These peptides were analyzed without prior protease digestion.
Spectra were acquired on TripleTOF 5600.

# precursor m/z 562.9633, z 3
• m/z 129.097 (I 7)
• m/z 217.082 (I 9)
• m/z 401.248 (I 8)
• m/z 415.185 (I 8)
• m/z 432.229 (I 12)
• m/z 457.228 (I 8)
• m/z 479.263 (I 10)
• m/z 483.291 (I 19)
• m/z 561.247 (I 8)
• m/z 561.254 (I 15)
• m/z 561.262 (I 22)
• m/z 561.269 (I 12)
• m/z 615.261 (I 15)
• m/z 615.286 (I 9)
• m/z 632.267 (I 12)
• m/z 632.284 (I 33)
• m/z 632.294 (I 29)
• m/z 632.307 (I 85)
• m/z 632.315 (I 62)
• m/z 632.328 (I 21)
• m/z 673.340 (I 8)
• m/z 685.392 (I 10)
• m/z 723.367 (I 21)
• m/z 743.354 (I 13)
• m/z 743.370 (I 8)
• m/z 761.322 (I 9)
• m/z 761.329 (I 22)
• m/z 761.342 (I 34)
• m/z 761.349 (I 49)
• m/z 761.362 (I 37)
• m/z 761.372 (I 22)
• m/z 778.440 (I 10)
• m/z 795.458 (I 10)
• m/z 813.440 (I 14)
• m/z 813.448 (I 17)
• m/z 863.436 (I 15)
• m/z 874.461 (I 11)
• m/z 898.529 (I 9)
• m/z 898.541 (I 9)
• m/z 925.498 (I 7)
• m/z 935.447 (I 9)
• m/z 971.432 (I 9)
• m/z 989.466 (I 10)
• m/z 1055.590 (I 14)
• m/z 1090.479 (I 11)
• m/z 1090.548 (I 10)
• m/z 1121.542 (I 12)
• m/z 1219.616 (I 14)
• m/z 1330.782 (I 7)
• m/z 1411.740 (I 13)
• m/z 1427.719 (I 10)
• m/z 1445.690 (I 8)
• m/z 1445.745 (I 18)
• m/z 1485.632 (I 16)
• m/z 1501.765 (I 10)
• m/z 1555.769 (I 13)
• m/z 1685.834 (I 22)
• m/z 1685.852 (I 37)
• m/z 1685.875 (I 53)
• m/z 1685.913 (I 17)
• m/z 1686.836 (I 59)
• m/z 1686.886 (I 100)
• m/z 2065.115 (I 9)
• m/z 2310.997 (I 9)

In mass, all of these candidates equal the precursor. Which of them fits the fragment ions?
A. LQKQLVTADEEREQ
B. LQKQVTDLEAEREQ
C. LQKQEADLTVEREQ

Option B: LQKQVTDLEAEREQ.

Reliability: 99%
Peak annotations: y3+ at 432.23, y4+ at 561.26, y5+ at 632.29, y6+ at 761.34, y7+ at 874.46, y8+ at 989.47, y9+ at 1090.48, y12+ at 1445.75, y12++ at 723.37, b7+ at 813.45, b9+ at 1055.59, b12+ at 1411.74, y3-NH3+ at 415.19, y5-NH3+ at 615.26, y6-H2O+ at 743.35, y8-H2O+ at 971.43, y12-H2O+ at 1427.72, y13-H2O+ at 1555.77, b7-H2O+ at 795.46, prec+ at 1686.89